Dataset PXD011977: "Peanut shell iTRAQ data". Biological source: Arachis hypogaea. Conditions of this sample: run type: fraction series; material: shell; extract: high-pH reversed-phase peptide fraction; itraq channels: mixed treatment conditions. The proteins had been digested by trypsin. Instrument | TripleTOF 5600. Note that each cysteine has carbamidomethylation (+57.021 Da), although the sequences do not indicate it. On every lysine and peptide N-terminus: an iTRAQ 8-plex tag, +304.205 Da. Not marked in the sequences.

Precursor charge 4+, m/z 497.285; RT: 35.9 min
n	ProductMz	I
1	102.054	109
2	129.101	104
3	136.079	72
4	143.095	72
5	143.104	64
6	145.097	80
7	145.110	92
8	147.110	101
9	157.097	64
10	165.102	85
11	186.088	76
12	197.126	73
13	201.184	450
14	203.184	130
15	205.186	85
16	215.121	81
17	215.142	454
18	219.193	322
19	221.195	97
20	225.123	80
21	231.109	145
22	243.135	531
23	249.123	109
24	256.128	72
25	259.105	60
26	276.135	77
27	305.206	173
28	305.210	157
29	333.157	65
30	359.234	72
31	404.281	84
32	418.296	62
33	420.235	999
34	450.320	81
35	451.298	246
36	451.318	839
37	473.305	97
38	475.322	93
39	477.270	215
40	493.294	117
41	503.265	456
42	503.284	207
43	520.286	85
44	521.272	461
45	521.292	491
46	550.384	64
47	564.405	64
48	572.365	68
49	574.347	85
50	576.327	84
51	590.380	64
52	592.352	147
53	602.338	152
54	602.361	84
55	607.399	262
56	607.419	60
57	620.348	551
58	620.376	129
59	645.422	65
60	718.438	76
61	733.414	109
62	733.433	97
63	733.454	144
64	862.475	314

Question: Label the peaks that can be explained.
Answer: immonium E at 102.054; intact tag at 305.210; internal FQG at 333.157; b1 at 420.235; y1 at 451.318; a2 at 493.294; b2-18 at 503.284; b2 at 521.292; y2 at 550.384; y3-17 at 590.380; a3 at 592.352; b3-18 at 602.338; y3 at 607.399; b3 at 620.348; y4-17 at 718.438; b4 at 733.433; b5 at 862.475

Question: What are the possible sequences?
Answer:
  DTVLELEFQGVK: very high